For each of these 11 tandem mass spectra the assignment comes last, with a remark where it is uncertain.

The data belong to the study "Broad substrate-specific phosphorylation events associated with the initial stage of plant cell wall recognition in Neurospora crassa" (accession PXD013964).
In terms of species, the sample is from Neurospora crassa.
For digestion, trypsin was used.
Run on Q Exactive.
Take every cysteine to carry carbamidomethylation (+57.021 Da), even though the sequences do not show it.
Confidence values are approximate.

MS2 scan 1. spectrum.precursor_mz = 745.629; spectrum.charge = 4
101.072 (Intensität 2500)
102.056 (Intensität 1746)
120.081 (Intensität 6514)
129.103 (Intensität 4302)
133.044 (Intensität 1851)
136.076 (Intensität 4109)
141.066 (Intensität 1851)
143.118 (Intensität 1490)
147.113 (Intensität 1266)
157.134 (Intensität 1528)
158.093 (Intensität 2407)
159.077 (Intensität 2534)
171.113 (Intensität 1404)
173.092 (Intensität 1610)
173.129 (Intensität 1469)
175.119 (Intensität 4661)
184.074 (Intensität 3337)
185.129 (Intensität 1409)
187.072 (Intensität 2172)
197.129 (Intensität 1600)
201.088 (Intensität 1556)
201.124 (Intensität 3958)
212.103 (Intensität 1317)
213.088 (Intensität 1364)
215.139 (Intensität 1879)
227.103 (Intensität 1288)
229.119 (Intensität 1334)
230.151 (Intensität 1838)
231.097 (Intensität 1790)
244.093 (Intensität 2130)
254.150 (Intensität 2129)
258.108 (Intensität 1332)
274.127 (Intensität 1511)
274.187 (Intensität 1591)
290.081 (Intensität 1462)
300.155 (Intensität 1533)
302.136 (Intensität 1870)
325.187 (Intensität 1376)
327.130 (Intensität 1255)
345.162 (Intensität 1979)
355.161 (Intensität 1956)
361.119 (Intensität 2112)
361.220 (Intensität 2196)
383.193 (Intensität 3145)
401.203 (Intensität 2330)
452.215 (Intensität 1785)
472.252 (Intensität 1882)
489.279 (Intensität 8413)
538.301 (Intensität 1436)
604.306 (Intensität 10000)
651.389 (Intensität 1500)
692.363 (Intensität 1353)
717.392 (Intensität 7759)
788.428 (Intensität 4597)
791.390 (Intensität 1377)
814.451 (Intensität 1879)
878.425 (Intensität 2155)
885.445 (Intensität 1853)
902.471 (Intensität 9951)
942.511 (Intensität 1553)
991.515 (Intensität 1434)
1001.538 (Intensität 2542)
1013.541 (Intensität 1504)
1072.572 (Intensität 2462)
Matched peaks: 175.12 (y1) | 274.19 (y2) | 361.22 (y3) | 489.28 (y4) | 604.31 (y5) | 717.39 (y6) | 788.43 (y7) | 902.47 (y8) | 1001.54 (y9) | 1072.57 (y10) | 187.07 (b2) | 300.16 (b3) | 401.20 (b4) | 791.39 (b7) | 878.43 (b8) | 991.52 (b9) | 158.09 (y1-NH3) | 472.25 (y4-NH3) | 885.45 (y8-NH3) | 383.19 (b4-H2O) | 159.08 (a2) | 143.12 (internal AV-CO) | 157.13 (internal AL-CO) | 171.11 (internal AV) | 173.09 (internal TA) | 173.13 (internal SL-CO) | 185.13 (internal AL) | 197.13 (internal IT-H2O) | 201.09 (internal EA) | 201.12 (internal SL) | 213.09 (internal TE-H2O) | 215.14 (internal IT) | 229.12 (internal DI) | 230.15 (internal TK) | 231.10 (internal TE) | 244.09 (internal DQ) | 302.14 (internal TEA) | 101.07 (imm(Q)) | 102.06 (imm(E)) | 120.08 (imm(F))
Putative peptide: ADITKFDSLSADQTALTEAVNALDQSVR
P(correct): 99%
Formula: C126H207N35O48
Matched intensity: 72%
Bond coverage: 16 of 27
From protein: assimilatory sulfite reductase (NADPH) (cys-2, Q7RZE3)

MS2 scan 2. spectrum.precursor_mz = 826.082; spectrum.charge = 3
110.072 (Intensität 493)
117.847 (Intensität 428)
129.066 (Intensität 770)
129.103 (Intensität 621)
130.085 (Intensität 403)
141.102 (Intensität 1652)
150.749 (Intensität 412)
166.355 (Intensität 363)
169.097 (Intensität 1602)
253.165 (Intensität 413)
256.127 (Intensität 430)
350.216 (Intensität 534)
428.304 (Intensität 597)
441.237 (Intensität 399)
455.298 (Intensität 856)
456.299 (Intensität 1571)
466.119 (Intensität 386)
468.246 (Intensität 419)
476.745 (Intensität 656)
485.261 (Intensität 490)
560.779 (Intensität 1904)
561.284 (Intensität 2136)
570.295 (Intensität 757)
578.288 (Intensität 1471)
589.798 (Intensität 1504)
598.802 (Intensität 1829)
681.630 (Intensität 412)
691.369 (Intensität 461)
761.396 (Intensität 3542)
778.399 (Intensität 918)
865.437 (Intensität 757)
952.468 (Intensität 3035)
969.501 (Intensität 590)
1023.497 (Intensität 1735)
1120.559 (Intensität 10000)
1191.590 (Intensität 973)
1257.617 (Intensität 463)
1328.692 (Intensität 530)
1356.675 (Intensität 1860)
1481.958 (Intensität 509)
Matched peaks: 578.29 (y6) | 691.37 (y7) | 778.40 (y8) | 865.44 (y9) | 952.47 (y10) | 476.75 (y10^2+) | 1023.50 (y11) | 1120.56 (y12) | 560.78 (y12^2+) | 1191.59 (y13) | 969.50 (b9) | 485.26 (b9^2+) | 1356.68 (b14) | 468.25 (b4-NH3) | 570.30 (b11-H2O^2+) | 598.80 (b12-H2O^2+) | 1328.69 (a14) | 129.07 (internal GA) | 141.10 (internal AP-CO) | 169.10 (internal AP) | 256.13 (internal PAS) | 561.28 (y12^2+ 13C)
Putative peptide: QSLRPTSQASTGAAPASSSISTAGSR
P(correct): 90%
Formula: C99H170N34O40
Matched intensity: 72%
Bond coverage: 9 of 25
From protein: Ras GTPase activating protein (NCU03116, V5IQZ3)

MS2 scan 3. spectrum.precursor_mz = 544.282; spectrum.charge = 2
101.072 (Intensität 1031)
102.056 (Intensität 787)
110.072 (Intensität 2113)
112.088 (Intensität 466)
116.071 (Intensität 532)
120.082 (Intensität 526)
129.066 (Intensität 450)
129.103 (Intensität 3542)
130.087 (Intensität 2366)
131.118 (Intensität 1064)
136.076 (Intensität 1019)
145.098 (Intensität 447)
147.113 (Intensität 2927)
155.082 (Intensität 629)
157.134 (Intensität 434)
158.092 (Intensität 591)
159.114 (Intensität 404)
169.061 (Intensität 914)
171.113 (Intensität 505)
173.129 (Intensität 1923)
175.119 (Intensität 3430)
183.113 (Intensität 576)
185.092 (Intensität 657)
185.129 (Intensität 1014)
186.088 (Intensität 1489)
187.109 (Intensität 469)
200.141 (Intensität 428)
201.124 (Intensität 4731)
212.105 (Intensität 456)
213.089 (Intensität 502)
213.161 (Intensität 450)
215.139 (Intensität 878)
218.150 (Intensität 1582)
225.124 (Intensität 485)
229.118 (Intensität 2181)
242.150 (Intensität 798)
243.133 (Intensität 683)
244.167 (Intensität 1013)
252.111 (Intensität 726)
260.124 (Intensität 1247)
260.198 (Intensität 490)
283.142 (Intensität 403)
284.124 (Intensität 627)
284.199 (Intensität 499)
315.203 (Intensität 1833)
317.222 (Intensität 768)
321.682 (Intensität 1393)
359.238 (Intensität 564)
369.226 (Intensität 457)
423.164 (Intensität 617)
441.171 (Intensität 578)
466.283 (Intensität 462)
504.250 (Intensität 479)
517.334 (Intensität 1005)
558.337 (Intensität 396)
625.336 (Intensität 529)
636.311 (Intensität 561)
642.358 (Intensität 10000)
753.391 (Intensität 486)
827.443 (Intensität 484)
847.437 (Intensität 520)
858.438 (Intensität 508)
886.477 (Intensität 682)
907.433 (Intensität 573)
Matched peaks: 147.11 (y1) | 504.25 (y4) | 243.13 (b2) | 129.10 (y1-H2O) | 130.09 (y1-NH3) | 225.12 (b2-H2O) | 215.14 (a2) | 102.06 (imm(E))
Putative peptide: IEEVLNNEK
P(correct): 65%

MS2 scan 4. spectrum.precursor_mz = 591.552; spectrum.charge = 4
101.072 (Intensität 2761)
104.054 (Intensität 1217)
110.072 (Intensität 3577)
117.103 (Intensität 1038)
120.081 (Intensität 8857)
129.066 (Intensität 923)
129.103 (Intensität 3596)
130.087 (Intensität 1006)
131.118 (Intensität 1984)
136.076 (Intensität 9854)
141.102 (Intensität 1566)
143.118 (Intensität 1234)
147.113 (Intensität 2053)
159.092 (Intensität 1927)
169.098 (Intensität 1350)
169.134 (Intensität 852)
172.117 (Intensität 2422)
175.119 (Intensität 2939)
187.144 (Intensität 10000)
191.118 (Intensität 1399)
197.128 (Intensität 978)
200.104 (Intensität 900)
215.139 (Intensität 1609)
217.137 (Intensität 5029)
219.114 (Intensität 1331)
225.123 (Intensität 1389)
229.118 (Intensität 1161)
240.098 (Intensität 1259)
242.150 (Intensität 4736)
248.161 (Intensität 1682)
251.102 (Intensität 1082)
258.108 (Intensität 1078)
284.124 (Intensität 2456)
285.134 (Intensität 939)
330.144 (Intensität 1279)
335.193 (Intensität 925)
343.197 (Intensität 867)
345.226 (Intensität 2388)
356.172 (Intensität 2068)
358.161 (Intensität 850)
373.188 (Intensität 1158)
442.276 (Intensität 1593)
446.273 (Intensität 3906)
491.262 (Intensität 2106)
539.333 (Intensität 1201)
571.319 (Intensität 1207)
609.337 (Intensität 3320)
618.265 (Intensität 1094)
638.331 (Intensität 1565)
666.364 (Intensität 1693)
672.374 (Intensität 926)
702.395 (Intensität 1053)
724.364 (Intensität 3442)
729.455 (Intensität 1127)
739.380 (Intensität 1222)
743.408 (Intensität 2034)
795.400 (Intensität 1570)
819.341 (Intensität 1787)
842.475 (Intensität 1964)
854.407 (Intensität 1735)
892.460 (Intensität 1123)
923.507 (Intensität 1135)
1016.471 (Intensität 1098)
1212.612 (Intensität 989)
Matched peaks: 175.12 (y1) | 345.23 (y3) | 446.27 (y4) | 609.34 (y5) | 724.36 (y6) | 795.40 (y7) | 892.46 (y8) | 242.15 (b2) | 225.12 (b2-NH3) | 284.12 (internal PAD) | 358.16 (internal IDE) | 101.07 (imm(Q)) | 110.07 (imm(H)) | 136.08 (imm(Y))
Putative peptide: IQIDELTSHYGLTPADYTAVR
P(correct): 90%
Formula: C105H163N27O35
Matched intensity: 33%
Bond coverage: 8 of 20
From protein: 4-amino-5-hydroxymethyl-2-methylpyrimidine phosphate synthase (nmt-1, A7UXC1)

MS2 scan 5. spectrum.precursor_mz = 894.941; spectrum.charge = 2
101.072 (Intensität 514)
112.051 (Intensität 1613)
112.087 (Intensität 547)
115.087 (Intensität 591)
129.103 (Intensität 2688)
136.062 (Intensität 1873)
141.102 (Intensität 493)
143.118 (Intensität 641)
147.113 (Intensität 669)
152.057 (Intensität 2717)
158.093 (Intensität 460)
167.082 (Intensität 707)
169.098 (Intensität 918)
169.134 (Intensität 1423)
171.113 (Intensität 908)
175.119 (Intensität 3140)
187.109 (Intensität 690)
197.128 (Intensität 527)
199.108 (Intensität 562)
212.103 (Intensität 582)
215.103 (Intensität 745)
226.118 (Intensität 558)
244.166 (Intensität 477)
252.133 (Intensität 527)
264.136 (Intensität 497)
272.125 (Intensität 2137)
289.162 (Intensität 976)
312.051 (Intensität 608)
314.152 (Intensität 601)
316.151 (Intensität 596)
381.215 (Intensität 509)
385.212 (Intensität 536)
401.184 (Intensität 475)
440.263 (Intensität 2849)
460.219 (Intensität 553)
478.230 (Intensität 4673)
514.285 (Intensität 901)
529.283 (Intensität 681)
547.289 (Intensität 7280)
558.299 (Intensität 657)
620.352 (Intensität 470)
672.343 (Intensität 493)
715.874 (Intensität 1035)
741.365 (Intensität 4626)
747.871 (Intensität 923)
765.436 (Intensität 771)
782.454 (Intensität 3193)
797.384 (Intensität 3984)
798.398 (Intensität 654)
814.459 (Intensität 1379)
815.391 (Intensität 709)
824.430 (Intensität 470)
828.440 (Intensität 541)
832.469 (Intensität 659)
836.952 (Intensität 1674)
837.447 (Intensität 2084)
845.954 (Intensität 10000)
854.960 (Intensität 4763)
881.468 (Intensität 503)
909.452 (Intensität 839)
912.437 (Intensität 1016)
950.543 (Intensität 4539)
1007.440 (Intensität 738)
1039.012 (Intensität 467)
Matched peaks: 175.12 (y1) | 289.16 (y2) | 782.45 (y7) | 950.54 (y9) | 558.30 (b6) | 672.34 (b7) | 1007.44 (b10) | 158.09 (y1-NH3) | 741.37 (b8-H3PO4) | 909.45 (b10-H3PO4) | 845.95 (precursor-H3PO4^2+) | 381.22 (internal PPSV) | 112.09 (imm(R-NH3))
Putative peptide: GTVSGRNS[Phospho]PAPPSVLNR
P(correct): 90%
Formula: C71H122N25O27P
Matched intensity: 32%
Bond coverage: 6 of 16
From protein: ubiquitinyl hydrolase 1 (NCU00480, Q7RWU7)

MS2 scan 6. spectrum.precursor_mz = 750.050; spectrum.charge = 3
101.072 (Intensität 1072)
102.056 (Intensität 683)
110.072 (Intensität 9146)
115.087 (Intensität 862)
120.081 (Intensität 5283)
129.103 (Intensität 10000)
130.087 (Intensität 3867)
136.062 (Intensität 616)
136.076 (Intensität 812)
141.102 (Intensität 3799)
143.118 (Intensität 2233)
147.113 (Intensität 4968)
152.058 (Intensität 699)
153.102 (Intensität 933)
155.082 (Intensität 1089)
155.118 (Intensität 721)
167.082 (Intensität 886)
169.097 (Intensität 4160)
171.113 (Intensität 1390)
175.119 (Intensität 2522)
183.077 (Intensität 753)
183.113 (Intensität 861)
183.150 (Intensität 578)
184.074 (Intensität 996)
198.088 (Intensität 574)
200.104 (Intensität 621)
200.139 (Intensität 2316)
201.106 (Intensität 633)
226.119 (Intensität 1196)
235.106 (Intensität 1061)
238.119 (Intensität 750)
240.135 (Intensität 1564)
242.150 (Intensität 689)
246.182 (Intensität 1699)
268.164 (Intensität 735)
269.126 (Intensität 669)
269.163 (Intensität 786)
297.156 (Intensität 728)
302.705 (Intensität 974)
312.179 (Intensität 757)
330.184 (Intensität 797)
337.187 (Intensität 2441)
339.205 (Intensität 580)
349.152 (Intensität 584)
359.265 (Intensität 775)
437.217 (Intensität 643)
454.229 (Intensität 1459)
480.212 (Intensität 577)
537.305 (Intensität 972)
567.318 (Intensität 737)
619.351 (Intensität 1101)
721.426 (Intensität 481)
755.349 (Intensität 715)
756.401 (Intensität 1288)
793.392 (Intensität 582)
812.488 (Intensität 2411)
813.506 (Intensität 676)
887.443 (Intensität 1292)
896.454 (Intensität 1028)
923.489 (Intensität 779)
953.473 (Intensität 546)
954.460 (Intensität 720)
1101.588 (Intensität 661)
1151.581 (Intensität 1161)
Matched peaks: 147.11 (y1) | 246.18 (y2) | 359.27 (y3) | 812.49 (y8) | 200.14 (b2) | 184.07 (b3^2+) | 755.35 (b6) | 129.10 (y1-H2O) | 130.09 (y1-NH3) | 183.11 (b2-NH3) | 269.16 (b3-H3PO4) | 896.45 (b17-H3PO4^2+) | 242.15 (internal AVA) | 268.16 (internal PAV) | 339.21 (internal PAVA) | 454.23 (internal PAVAD) | 567.32 (internal PAVADL) | 101.07 (imm(Q)) | 102.06 (imm(E)) | 110.07 (imm(H)) | 120.08 (imm(F))
Putative peptide: KAS[Phospho]FIQLENTSHPAVADLVK
P(correct): 70%
Also possible: KASFIQLENTS[Phospho]HPAVADLVK, 15%; KASFIQLENT[Phospho]SHPAVADLVK, 5%
Positional isomers that this scan does not fully resolve.
From protein: Pro-apoptotic serine protease nma111 (nma111, Q7S9D2)

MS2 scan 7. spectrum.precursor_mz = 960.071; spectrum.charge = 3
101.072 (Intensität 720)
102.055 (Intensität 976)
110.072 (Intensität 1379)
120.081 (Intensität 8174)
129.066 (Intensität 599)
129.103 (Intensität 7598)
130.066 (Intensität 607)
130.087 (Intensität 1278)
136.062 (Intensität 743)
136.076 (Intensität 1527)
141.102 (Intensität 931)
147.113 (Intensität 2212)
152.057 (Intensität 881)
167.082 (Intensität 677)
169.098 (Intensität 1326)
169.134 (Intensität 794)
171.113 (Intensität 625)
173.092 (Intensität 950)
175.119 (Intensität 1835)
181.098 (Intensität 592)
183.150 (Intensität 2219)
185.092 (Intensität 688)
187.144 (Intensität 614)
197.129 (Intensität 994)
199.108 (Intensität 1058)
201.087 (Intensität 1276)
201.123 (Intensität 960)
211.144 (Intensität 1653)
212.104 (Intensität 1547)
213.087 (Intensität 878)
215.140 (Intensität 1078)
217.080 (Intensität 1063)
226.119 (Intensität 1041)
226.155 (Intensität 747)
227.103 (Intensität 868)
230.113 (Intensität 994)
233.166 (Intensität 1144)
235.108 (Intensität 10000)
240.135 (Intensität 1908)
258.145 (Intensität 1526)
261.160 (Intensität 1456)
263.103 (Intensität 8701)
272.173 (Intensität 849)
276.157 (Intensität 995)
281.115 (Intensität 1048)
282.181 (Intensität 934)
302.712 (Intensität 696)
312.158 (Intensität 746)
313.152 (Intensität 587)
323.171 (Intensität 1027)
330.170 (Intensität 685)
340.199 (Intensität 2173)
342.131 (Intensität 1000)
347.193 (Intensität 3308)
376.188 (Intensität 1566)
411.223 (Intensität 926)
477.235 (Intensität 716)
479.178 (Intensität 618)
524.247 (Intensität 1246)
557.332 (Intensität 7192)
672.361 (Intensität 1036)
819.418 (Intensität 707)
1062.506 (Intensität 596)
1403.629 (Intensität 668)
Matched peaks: 147.11 (y1) | 276.16 (y2) | 347.19 (y3) | 557.33 (y5) | 672.36 (y6) | 819.42 (y7) | 1062.51 (y9) | 1403.63 (y12) | 263.10 (b2) | 376.19 (b3) | 477.24 (b4) | 129.10 (y1-H2O) | 130.09 (y1-NH3) | 258.15 (y2-H2O) | 130.07 (y2-NH3^2+) | 330.17 (y3-NH3) | 235.11 (a2) | 173.09 (internal AE-CO) | 183.15 (internal PI-CO) | 185.09 (internal DP-CO) | 187.14 (internal LT-CO) | 197.13 (internal LT-H2O) | 199.11 (internal PE-CO) | 201.09 (internal AE) | 211.14 (internal PI) | 212.10 (internal PN) | 213.09 (internal DP) | 215.14 (internal LT) | 217.08 (internal TD) | 227.10 (internal PE) | 233.17 (internal FL-CO) | 261.16 (internal FL) | 282.18 (internal PIA) | 340.20 (internal PNK) | 342.13 (internal DPE) | 411.22 (internal PIAE) | 479.18 (internal TDFD) | 102.06 (imm(E)) | 120.08 (imm(F))
Putative peptide: DFLTDFDPNKS[Phospho]DPEDENFDPIAEK
P(correct): 90%
Formula: C123H177N28O50P
Matched intensity: 77%
Bond coverage: 11 of 23
From protein: AAA+ ATPase domain-containing protein (NCU06484, Q7RYJ0)

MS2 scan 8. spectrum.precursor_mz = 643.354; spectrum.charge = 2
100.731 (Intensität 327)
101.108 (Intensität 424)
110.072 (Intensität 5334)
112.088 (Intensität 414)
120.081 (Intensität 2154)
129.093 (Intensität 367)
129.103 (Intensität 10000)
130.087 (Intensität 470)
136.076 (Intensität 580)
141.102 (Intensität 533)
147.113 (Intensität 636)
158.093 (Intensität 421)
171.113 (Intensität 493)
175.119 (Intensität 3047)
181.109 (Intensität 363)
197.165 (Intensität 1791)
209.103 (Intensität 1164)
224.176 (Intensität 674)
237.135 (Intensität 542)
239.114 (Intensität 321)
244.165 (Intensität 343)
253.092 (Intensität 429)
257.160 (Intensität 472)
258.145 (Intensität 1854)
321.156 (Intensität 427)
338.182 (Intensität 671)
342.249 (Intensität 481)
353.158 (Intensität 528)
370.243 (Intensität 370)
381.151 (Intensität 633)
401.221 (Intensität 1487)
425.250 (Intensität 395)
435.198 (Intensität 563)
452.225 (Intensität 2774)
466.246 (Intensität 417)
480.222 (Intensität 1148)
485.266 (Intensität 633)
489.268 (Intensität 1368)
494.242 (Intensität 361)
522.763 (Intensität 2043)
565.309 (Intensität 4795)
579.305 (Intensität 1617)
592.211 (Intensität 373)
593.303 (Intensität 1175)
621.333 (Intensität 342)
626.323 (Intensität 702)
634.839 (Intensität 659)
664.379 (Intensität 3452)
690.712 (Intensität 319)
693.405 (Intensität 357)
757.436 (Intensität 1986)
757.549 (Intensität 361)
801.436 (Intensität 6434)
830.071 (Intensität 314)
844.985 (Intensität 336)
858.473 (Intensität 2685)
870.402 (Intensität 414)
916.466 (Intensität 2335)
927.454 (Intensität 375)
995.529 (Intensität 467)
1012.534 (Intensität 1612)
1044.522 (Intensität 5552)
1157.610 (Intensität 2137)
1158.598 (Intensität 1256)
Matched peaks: 175.12 (y1) | 338.18 (y2) | 452.23 (y3) | 565.31 (y4) | 664.38 (y5) | 801.44 (y6) | 401.22 (y6^2+) | 916.47 (y7) | 1044.52 (y9) | 522.76 (y9^2+) | 1157.61 (y10) | 579.31 (y10^2+) | 370.24 (b4) | 485.27 (b5) | 158.09 (y1-NH3) | 321.16 (y2-NH3) | 435.20 (y3-NH3) | 224.18 (b2-H2O) | 466.25 (b9-NH3^2+) | 101.11 (a1) | 342.25 (a4) | 634.84 (precursor-NH3^2+) | 171.11 (internal LG) | 237.14 (internal HV) | 253.09 (internal DH) | 381.15 (internal GADH) | 110.07 (imm(H)) | 112.09 (imm(R-NH3)) | 136.08 (imm(Y))
Putative peptide: KLGADHVINYR
P(correct): 99%
Formula: C57H92N18O16
Matched intensity: 57%
Bond coverage: 9 of 10
From protein: Zinc-containing alcohol dehydrogenase (mig-6, Q7S0R4)

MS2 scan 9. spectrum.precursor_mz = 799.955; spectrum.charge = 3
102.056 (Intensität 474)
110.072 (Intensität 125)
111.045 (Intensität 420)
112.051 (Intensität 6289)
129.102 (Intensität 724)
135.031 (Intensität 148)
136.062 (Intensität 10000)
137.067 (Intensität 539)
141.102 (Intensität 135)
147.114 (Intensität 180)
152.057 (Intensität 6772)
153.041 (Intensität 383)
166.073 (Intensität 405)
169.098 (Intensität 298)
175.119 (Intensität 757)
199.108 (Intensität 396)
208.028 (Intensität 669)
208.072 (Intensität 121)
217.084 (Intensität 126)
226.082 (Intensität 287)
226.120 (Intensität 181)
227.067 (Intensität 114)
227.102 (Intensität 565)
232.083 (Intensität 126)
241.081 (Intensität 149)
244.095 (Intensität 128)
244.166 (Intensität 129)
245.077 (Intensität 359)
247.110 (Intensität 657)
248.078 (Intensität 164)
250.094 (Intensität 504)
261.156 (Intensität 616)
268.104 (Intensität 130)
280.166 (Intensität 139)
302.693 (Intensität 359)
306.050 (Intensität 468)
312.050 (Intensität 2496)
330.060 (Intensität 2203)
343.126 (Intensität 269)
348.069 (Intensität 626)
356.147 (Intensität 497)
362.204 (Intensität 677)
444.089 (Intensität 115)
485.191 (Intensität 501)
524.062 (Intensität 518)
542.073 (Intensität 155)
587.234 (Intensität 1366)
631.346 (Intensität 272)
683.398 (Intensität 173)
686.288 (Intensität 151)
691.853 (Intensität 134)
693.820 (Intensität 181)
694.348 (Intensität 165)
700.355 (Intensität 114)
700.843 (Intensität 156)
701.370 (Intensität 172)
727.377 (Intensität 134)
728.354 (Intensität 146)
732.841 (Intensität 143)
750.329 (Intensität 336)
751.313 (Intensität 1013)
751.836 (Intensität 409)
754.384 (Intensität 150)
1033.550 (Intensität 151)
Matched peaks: 147.11 (y1) | 261.16 (y3) | 362.20 (y4) | 129.10 (y1-H2O) | 631.35 (y7-H3PO4) | 102.06 (imm(E))
Putative peptide: IPTNEDS[Phospho]DDDEDENSS[Phospho]ITGGK
P(correct): 20%
Also possible: IPTNEDS[Phospho]DDDEDENS[Phospho]SITGGK, 15%; IPT[Phospho]NEDSDDDEDENSS[Phospho]ITGGK, 10%; IPT[Phospho]NEDSDDDEDENS[Phospho]SITGGK, 5%
Positional isomers that this scan does not fully resolve.

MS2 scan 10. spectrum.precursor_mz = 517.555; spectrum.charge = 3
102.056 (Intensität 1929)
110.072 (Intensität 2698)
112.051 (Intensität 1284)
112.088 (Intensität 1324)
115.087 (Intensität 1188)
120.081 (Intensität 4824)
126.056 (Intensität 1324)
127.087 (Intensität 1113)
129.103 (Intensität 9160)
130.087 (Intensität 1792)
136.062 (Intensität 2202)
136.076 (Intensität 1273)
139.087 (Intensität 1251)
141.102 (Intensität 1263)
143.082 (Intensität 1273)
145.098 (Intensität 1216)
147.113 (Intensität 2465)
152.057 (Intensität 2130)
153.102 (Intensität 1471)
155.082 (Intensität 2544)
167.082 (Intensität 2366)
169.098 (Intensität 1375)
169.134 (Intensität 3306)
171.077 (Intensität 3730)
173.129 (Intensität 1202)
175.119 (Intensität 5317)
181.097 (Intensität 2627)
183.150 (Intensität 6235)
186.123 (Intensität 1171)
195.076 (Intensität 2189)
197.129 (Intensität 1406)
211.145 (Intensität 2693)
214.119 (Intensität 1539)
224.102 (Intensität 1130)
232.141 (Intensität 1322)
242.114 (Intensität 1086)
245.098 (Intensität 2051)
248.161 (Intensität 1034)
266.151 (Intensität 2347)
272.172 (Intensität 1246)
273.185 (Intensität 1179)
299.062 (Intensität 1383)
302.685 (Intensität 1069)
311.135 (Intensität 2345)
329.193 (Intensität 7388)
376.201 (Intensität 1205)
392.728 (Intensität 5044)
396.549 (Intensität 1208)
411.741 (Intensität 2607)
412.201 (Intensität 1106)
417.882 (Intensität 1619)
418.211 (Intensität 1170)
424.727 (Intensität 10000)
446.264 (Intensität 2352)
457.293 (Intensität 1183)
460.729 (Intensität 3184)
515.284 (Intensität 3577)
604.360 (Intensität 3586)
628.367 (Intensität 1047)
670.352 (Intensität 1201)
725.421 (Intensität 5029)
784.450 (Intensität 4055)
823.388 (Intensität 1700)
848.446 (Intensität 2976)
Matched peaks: 175.12 (y1) | 232.14 (y2) | 329.19 (y3) | 457.29 (y4) | 604.36 (y5) | 302.69 (y5^2+) | 376.20 (y6^2+) | 848.45 (y7) | 424.73 (y7^2+) | 784.45 (y7-CH4SO) | 392.73 (y7-CH4SO^2+) | 171.08 (b2-H3PO4) | 242.11 (b3-H3PO4) | 112.09 (imm(R-NH3)) | 120.08 (imm(F))
Putative peptide: S[Phospho]TAS[Phospho]PVPM[Oxidation]FKPGR
P(correct): 70%
Also possible: ST[Phospho]AS[Phospho]PVPM[Oxidation]FKPGR, 30%
Positional isomers that this scan does not fully resolve.
From protein: Bromo domain-containing protein (NCU02078, Q7SEY6)

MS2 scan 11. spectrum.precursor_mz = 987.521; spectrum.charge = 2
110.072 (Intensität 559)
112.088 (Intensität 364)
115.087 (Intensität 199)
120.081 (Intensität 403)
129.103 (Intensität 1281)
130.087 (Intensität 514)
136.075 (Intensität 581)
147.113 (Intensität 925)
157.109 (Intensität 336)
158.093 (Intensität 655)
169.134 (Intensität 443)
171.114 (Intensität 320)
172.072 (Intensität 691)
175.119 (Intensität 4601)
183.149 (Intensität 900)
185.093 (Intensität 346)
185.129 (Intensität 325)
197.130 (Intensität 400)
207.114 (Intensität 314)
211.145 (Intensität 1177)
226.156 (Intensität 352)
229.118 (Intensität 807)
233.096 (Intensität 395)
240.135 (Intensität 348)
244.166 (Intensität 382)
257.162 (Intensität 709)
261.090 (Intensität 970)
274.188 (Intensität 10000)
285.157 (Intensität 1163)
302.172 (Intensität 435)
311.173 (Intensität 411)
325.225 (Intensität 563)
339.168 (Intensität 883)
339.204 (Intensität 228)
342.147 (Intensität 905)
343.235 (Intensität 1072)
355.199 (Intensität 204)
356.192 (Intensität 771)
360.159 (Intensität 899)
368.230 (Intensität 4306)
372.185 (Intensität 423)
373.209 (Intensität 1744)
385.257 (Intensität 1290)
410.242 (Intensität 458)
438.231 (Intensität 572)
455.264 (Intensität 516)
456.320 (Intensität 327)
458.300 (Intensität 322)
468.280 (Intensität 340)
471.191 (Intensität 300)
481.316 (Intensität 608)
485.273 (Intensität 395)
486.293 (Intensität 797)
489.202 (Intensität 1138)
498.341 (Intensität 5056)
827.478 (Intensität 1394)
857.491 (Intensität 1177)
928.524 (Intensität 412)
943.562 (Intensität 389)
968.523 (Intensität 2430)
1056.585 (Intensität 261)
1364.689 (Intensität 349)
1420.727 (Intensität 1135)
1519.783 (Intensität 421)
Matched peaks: 175.12 (y1) | 827.48 (y8) | 928.52 (y9) | 1056.59 (y10) | 1420.73 (y14) | 1519.78 (y15) | 172.07 (b2) | 285.16 (b3) | 356.19 (b4) | 455.26 (b5) | 157.11 (y1-H2O) | 158.09 (y1-NH3) | 339.17 (b4-NH3) | 438.23 (b5-NH3) | 257.16 (a3) | 112.09 (imm(R-NH3)) | 136.08 (imm(Y))
Putative peptide: GNLAVVGGSYQTPGINSALR
P(correct): 90%
Formula: C85H140N26O28
Matched intensity: 24%
Bond coverage: 9 of 19
From protein: Protoporphyrinogen oxidase (NCU16396, V5IQT0)